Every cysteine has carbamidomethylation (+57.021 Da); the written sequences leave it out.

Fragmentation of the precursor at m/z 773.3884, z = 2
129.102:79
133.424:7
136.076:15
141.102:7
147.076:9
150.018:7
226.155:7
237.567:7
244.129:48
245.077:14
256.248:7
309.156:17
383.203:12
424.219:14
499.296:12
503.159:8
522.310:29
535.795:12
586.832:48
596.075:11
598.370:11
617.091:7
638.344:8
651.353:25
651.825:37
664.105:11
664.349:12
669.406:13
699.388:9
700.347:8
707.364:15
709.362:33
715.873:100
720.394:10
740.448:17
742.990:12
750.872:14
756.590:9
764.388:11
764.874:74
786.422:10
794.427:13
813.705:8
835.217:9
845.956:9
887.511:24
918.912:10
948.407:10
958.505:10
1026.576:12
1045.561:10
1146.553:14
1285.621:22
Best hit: DEEERFAAVVRPQ (confident, 99%)
Molecular formula: C66H104N20O23 | Precursor error: +2.5 ppm | Explained intensity: 59% | Bonds covered: 12 of 12 | Protein's organism: Trichoplusia ni
Peak labels:
- 147.076: y1 +Q
- 244.129: y2 +P
- 499.296: y4 +VR
- 598.370: y5 +V
- 669.406: y6 +A
- 740.448: y7 +A
- 887.511: y8 +F
- 522.310: y9(2+) +R
- 586.832: y10(2+) +E
- 651.353: y11(2+) +E
- 715.873: y12(2+) +E
- 245.077: b2 +DE
- 503.159: b4 +EE
- 948.407: b8
- 1146.553: b10 +VV
- 651.825: b11(2+) +R
- 700.347: b12(2+) +P
- 383.203: y3-NH3
- 1026.576: y9-NH3
- 707.364: y12-NH3(2+)
- 1285.621: b11-NH3
- 764.388: precursor-H2O(2+)
- 764.874: precursor-NH3(2+)

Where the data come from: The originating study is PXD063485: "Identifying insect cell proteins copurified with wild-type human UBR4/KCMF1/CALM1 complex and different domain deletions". The biological material was derived from Trichoplusia ni. Experimental condition: strain: High Five cells; material: purified recombinant human UBR4/KCMF1/CALM1 complex with copurified insect proteins; extract: HisTrap affinity and size-exclusion purification. The peptides result from digestion with Asp-N. The instrument was Orbitrap Exploris 480, and the fragmentation method was HCD.